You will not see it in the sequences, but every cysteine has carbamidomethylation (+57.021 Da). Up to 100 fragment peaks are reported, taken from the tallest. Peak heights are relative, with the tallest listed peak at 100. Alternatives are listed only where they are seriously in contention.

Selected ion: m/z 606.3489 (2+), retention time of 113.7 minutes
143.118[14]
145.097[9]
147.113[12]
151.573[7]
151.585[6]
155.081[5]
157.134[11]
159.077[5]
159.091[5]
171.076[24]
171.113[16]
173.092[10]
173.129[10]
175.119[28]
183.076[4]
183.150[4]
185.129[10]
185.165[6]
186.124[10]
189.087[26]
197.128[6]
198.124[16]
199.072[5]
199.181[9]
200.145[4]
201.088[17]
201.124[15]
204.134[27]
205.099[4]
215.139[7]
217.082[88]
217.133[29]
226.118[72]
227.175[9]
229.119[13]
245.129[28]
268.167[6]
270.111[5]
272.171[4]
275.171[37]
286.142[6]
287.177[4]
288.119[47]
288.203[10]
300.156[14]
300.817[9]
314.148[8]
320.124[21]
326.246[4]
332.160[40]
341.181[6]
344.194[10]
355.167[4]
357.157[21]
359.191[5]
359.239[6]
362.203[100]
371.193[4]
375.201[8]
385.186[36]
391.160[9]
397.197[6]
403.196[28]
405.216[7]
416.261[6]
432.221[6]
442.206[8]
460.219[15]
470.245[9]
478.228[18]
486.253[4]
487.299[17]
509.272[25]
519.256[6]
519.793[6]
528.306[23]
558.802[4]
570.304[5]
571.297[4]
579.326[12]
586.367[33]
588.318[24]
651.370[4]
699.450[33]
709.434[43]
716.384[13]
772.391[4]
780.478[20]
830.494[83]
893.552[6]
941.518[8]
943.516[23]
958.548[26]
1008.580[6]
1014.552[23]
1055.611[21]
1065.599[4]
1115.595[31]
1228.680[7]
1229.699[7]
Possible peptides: {"GVPQMIVQAIR": "99%"}
Error: -2.0 ppm
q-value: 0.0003
Organism: Rattus norvegicus
Neutral mass: 1210.683 Da
Peak assignments:
  175.119 y1
  288.203 y2
  359.239 y3
  487.299 y4
  519.793 y9-NH3++
  528.306 y9++
  586.367 y5
  699.450 y6
  830.494 y7
  941.518 y8-NH3
  958.548 y8
  1055.611 y9
Likely co-fragmented peptide: TDAVEALTALNHYQIR (3+), giving b2 217.082, b3 288.119, y3 416.261, y4 579.326, y5 716.384, y7 943.516, y8 1014.552, y9 1115.595, y10 1228.680

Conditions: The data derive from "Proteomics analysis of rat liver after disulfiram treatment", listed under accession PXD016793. Species: Rattus norvegicus. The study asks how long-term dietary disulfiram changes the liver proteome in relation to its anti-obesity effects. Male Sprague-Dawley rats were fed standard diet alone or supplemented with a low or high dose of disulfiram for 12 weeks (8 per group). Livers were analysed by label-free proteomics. Conditions of this sample: strain: Sprague-Dawley; material: liver; treatment: disulfiram; dose: 100 mg/kg body weight; medium: standard diet; time: 12 weeks. Digest: trypsin. The fragmentation method was HCD, and the measurements were made on Q Exactive.